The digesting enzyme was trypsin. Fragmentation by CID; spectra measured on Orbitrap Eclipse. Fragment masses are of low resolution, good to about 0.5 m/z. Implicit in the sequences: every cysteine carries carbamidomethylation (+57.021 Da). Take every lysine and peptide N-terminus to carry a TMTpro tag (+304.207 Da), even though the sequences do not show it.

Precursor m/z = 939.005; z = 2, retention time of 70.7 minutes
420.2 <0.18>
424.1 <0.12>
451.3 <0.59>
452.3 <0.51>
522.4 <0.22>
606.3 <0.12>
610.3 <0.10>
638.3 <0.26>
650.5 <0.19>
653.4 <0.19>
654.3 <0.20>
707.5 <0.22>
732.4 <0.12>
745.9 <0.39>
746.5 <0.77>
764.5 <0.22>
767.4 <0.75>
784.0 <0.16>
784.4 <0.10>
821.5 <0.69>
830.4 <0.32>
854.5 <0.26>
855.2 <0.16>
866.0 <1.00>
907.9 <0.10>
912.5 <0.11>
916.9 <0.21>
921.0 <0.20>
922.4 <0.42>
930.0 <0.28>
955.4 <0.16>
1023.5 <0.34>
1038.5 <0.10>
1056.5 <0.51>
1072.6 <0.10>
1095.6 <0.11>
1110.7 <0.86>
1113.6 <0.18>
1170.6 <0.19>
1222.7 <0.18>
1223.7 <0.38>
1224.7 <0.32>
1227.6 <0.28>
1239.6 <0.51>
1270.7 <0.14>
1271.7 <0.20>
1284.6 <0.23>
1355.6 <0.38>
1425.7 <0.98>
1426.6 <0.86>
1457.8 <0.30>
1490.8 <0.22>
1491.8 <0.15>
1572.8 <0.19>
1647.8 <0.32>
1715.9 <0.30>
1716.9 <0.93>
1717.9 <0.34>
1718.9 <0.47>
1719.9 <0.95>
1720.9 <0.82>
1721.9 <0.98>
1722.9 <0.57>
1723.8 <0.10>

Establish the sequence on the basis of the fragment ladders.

Precursor: m/z 939.005; charge: 2+; neutral mass: 1875.995 Da.

y ions in order from the C-terminus, measured from water plus a proton (19.018):
y1 451.3: +432.3 = K(+304.21)
y2 522.4: +71.1 = A
y(n) 650.5: +128.1 = a gap that fits Q, or A + G (order open)
y(n) 707.5: +57.0 = G
y(n) 764.5: +57.0 = G
y(n) 821.5: +57.0 = G
y(n) 922.4: +100.9 = T
y(n) 1023.5: +101.1 = T
y(n) 1110.7: +87.2 = S
y(n) 1239.6: +128.9 = E
y(n) 1425.7: +186.1 = W
From the end of the y ladder to the whole peptide (MH+): 451.3 = F with the terminal +304.21

b ladder, read from the N-terminal end, beginning with a proton (1.007):
b2 638.3: +637.3 = a gap that fits F + W, or M(+15.99) + W, after taking off the terminal +304.21 (order open)
b3 767.4: +129.1 = E
b4 854.5: +87.1 = S
b5 955.4: +100.9 = T
b6 1056.5: +101.1 = T
b7 1113.6: +57.1 = G
b8 1170.6: +57.0 = G
b9 1227.6: +57.0 = G
b10 1284.6: +57.0 = G
b11 1355.6: +71.0 = A
MH+ less water exceeds the last b ion by 503.4, corresponding to a gap that fits A + K(+304.21) (order open)

The spectrum matches FWESTTGGGGAAK, whose calculated mass is 1875.998 Da.

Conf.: 0.99
Assignments: 1425.7 [y12], 1110.7 [y10], 767.4 [b3], 821.5 [y7], 451.3 [y1], 1056.5 [b6], 1239.6 [y11], 922.4 [y8], 1355.6 [b11], 1023.5 [y9], 930.0 [precursor-H2O 2+], 1227.6 [b9], 638.3 [b2], 854.5 [b4], 1284.6 [b10], 764.5 [y6], 522.4 [y2], 707.5 [y5], 1170.6 [b8], 650.5 [y4], 1222.7 [y11-NH3], 1113.6 [b7], 955.4 [b5], 424.1 [a1], 1095.6 [b7-H2O], 1038.5 [b6-H2O], 610.3 [a2]